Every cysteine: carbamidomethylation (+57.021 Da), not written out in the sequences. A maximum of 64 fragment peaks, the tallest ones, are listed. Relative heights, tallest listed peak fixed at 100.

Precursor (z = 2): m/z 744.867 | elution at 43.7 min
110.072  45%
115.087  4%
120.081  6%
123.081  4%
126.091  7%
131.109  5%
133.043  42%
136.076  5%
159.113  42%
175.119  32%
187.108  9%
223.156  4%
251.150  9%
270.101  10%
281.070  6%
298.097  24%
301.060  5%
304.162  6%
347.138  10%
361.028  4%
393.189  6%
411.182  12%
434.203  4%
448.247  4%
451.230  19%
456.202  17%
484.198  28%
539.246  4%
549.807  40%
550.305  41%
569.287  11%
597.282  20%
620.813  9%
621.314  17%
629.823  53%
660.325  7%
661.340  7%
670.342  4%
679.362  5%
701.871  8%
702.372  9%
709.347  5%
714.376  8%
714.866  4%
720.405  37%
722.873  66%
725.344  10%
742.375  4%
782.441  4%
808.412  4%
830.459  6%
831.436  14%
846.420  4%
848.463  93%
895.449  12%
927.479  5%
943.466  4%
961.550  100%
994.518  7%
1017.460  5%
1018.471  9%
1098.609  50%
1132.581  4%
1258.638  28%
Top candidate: SVCHLQK(mal)VFER
Confidence: 0.99
Close rivals: nothing close
Molecular formula: C64H101N19O20S | Calculated mass: 1487.7191 Da | Matched intensity: 33% | Bonds covered: 9 of 10 | Source protein: Annexin A2 (Anxa2, P07356) | Location: 221-231 | Measured neutral mass: 1487.719 Da
Labelled peaks:
ion	m/z
immonium H	110.072
immonium F	120.081
immonium C(cam)	133.043
a2	159.113
y1	175.119
b2	187.108
y2	304.162
b3	347.138
internal-CHL	411.182
y3-NH3	434.203
y3	451.230
a4	456.202
b4	484.198
y4	550.305
a5	569.287
b5	597.282
b6	725.344

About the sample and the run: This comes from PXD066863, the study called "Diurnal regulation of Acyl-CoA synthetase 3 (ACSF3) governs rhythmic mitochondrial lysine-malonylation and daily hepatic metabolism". The specimen is from Mus musculus. Sample details: material: liver; genotype: Acsf3 knockdown (sh-Acsf3); time: 21 hour; extract: anti-malonyl-lysine antibody enrichment; spike-in: heavy SILAC liver reference mix. Protein digestion was performed with trypsin. These are HCD spectra acquired on Orbitrap Exploris 480.